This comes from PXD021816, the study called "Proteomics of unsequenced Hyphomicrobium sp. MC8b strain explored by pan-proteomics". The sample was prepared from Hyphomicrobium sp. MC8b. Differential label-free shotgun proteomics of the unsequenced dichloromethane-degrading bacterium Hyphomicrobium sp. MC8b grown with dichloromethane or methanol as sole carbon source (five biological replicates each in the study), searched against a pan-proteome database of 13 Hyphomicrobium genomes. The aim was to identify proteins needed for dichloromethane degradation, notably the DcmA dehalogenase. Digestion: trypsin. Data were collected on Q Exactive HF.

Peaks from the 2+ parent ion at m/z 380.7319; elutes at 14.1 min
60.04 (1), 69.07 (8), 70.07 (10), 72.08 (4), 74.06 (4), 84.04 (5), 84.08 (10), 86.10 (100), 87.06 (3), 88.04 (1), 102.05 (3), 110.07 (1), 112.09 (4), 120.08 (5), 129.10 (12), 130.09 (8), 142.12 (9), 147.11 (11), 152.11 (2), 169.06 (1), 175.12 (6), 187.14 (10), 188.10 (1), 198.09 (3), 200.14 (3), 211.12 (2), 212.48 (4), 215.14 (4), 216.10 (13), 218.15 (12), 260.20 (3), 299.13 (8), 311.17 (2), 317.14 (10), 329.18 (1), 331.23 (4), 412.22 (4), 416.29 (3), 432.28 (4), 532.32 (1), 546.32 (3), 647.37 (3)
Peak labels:
* 74.06 = T immonium
* 84.08 = K-NH3 immonium
* 86.10 = L/I immonium
* 87.06 = N immonium
* 129.10 = y(1)-H2O
* 130.09 = y(1)-NH3
* 147.11 = y(1)
* 187.14 = a(2)
* 188.10 = internal TN-CO
* 198.09 = internal TN-H2O
* 200.14 = y(2)-H2O
* 215.14 = b(2)
* 216.10 = internal TN
* 218.15 = y(2)
* 299.13 = internal TNT-H2O
* 311.17 = b(3)-H2O
* 317.14 = internal TNT
* 329.18 = b(3)
* 331.23 = y(3)
* 412.22 = b(4)-H2O
* 432.28 = y(4)
* 546.32 = y(5)
* 647.37 = y(6)
First choice: ITNTLAK [99%]
Calculated mass: 759.4491 Da | Mass error: +0.3 ppm | Explained intensity: 76% | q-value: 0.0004 | Order not fixed by the main ion series: none